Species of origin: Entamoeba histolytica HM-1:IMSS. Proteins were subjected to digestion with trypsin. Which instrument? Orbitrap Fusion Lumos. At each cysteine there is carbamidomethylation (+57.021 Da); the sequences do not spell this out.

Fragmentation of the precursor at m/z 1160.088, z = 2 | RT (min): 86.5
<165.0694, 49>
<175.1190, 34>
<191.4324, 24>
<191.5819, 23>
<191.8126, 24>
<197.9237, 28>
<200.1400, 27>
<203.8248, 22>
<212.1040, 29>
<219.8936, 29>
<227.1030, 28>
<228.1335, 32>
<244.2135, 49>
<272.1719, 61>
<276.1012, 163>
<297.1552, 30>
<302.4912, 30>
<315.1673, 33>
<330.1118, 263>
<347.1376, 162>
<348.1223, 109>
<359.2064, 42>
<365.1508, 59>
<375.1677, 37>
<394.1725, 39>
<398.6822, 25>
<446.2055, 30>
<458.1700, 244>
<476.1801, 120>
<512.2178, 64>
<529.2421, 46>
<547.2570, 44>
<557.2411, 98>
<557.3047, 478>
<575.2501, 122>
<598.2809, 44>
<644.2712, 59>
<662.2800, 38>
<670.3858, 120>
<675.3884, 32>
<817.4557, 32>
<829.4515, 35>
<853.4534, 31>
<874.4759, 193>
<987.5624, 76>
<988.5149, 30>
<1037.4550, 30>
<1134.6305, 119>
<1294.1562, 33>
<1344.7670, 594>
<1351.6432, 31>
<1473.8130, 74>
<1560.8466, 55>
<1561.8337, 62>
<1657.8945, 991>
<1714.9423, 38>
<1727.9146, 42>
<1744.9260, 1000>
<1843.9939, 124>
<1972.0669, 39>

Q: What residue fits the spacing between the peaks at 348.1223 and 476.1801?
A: The peaks are 128.0578 apart, matching glutamine (Q) with residue mass 128.0586.

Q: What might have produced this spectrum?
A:
1. EAM[+15.9949]QVSPSEPLFLGFLPTSPR, probability 0.99

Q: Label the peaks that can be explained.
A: 175.1190 is y(1); 200.1400 is QV-CO internal; 227.1030 is EP internal; 228.1335 is QV internal; 272.1719 is y(2); 276.1012 is M[+15.9949]Q internal; 297.1552 is QVS-H2O internal; 315.1673 is QVS internal; 330.1118 is b(3)-H2O; 347.1376 is AM[+15.9949]Q internal; 348.1223 is b(3); 359.2064 is y(3); 375.1677 is M[+15.9949]QV internal; 446.2055 is AM[+15.9949]QV internal; 458.1700 is b(4)-H2O; 476.1801 is b(4); 547.2570 is a(5); 557.2411 is b(5)-H2O; 557.3047 is y(5); 575.2501 is b(5); 598.2809 is b(6)-CH4SO; 644.2712 is b(6)-H2O; 662.2800 is b(6); 670.3858 is y(6); 675.3884 is PLFLGF internal; 817.4557 is y(7); 829.4515 is y(15)^2+; 874.4759 is y(8); 987.5624 is y(9); 1134.6305 is y(10); 1344.7670 is y(12); 1473.8130 is y(13); 1560.8466 is y(14); 1657.8945 is y(15); 1727.9146 is y(16)-NH3; 1744.9260 is y(16); 1843.9939 is y(17); 1972.0669 is y(18)